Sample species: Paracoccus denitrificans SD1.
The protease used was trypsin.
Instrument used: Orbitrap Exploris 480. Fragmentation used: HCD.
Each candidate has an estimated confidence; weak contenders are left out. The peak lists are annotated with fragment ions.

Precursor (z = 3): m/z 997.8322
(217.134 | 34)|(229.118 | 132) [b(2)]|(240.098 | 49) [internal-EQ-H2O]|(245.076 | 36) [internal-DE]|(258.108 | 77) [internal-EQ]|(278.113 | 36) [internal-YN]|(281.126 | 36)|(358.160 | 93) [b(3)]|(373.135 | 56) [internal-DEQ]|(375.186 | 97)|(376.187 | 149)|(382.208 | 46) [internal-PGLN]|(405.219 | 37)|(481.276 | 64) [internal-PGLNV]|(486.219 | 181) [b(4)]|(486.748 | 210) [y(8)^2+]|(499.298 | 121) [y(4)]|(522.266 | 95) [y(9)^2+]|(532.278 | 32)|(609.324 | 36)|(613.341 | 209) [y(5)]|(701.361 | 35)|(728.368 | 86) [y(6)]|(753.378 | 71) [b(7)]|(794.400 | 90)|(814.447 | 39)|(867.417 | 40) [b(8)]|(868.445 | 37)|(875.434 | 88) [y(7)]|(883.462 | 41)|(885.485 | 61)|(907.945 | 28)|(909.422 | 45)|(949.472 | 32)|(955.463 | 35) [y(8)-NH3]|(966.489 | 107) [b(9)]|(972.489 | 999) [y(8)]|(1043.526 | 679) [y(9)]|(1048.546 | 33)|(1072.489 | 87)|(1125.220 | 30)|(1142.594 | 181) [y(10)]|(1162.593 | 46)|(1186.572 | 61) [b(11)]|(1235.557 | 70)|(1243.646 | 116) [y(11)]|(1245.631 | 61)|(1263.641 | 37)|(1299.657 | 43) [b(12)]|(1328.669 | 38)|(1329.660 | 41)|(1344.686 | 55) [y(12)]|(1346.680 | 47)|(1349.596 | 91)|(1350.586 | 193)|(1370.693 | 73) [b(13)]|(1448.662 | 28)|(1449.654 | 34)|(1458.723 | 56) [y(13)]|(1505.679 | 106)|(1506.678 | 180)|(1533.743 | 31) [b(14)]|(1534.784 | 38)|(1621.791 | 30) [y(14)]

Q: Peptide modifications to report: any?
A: None.

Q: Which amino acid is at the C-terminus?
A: Arginine, written R.

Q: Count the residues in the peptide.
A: 27 residues long.

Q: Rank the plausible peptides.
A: LDEQPGLNVGYLAYNTTVAPFDNPQVR [99%]